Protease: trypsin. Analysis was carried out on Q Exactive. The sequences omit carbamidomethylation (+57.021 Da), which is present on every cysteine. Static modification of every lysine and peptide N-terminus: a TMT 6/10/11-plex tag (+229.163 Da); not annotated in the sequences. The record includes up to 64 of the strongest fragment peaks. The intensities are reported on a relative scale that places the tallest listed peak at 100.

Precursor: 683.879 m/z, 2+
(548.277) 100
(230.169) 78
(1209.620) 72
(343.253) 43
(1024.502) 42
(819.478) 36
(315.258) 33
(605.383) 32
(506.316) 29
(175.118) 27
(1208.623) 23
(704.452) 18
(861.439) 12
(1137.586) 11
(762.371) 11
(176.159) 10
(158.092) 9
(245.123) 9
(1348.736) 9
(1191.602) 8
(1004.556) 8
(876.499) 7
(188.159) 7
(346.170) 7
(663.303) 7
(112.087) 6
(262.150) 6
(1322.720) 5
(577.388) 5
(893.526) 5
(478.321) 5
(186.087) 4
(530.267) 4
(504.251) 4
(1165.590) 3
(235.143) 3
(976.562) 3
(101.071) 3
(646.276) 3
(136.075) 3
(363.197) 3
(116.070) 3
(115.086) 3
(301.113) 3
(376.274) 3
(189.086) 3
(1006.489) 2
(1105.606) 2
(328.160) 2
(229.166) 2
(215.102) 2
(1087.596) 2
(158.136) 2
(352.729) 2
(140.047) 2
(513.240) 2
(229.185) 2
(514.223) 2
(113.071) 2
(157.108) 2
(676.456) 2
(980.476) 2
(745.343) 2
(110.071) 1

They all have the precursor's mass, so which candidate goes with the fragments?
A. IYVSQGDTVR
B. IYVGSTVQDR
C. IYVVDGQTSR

The peptide is IYVVDGQTSR (C). Series b and y, matched ions: 7 for A, 7 for B and 16 for C.

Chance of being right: 0.99
Fragment ions:
175.118 y1+
262.150 y2+
363.197 y3+
548.277 y5+
663.303 y6+
762.371 y7+
861.439 y8+
1024.502 y9+
343.253 b1+
506.316 b2+
605.383 b3+
704.452 b4+
819.478 b5+
876.499 b6+
1004.556 b7+
1105.606 b8+
157.108 y1-H2O+
158.092 y1-NH3+
245.123 y2-NH3+
346.170 y3-NH3+
530.267 y5-H2O+
646.276 y6-NH3+
745.343 y7-NH3+
1006.489 y9-H2O+
1087.596 b8-H2O+
315.258 a1+
478.321 a2+
577.388 a3+
676.456 a4+
976.562 a7+
186.087 int GQ
189.086 int TS
215.102 int VD
301.113 int DGQ
101.071 immonium Q
112.087 immonium R-NH3
136.075 immonium Y
230.169 cleaved tag